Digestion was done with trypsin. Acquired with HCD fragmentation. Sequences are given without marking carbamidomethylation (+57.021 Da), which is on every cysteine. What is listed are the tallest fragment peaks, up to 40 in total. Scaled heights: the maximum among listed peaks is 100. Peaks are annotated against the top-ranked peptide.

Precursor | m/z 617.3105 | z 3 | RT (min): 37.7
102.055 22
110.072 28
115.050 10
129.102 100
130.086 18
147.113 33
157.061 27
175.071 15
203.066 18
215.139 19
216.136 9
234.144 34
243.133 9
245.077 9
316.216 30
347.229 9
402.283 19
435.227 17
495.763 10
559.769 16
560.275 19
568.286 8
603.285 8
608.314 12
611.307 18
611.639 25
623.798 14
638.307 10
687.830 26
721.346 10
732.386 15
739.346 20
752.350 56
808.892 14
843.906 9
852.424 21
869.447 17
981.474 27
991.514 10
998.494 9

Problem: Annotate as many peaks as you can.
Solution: 147.113 -> y1 +K; 234.144 -> y2 +S; 347.229 -> y3 +I; 732.386 -> y6 +QQE; 869.447 -> y7 +H; 435.227 -> y7^2+; 998.494 -> y8 +E; 638.307 -> b8; 739.346 -> b9 +T; 852.424 -> b10 +L; 981.474 -> b11 +E; 559.769 -> b12^2+ +H; 623.798 -> b13^2+ +Q; 687.830 -> b14^2+ +Q; 752.350 -> b15^2+ +E; 808.892 -> b16^2+ +I; 129.102 -> y1-18; 130.086 -> y1-17; 216.136 -> y2-18; 611.307 -> p-18^3+; 611.639 -> p-17^3+; 115.050 -> internal-GG; 215.139 -> internal-TL; 243.133 -> internal-LE; 102.055 -> immonium E; 110.072 -> immonium H; 560.275 -> b12^2+ isotope

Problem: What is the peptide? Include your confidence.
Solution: (-17.03)-QGGRGAGATLEHQQEISK
Posterior probability: 99%

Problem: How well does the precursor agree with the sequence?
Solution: The calculated m/z equals 617.3099; accordingly, the error equals +1.0 ppm.